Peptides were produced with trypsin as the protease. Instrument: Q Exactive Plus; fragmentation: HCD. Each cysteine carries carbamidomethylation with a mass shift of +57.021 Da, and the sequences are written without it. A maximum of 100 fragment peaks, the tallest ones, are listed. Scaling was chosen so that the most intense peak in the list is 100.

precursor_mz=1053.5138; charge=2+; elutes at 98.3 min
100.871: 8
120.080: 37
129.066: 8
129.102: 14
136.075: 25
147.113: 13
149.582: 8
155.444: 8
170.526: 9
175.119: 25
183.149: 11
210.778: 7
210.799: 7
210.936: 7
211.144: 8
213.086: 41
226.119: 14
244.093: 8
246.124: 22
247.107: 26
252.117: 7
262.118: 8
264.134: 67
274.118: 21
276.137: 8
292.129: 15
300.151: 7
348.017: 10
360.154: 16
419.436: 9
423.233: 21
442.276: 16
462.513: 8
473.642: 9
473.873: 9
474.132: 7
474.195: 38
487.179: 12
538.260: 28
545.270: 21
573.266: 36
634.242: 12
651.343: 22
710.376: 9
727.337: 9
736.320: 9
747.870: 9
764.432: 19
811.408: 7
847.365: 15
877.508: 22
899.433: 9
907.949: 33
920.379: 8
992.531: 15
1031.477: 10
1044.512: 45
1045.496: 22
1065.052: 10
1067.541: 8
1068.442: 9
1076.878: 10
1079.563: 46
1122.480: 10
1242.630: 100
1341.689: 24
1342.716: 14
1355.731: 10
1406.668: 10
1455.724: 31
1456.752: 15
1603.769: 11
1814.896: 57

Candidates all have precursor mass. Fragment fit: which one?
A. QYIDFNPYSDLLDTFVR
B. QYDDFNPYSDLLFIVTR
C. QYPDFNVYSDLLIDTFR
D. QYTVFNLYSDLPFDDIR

It is C, QYPDFNVYSDLLIDTFR. Number of matched b and y ions: 4 for A, 4 for B, 14 for C and 4 for D.

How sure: firm
Annotation: y1 175.119 | y3 423.233 | y4 538.260 | y5 651.343 | y6 764.432 | y7 877.508 | y8 992.531 | y9 1079.563 | y10 1242.630 | y11 1341.689 | y12 1455.724 | y15 1814.896 | y15++ 907.949 | b2 292.129 | y15-NH3++ 899.433 | b2-H2O 274.118 | b4-NH3 487.179 | b5-NH3 634.242 | b7-NH3 847.365 | a2 264.134 | prec-H2O++ 1044.512 | internal PD 213.086 | internal FN 262.118 | internal PDF 360.154 | internal PDFN 474.195 | internal PDFNV 573.266 | Imm-F 120.080 | Imm-Y 136.075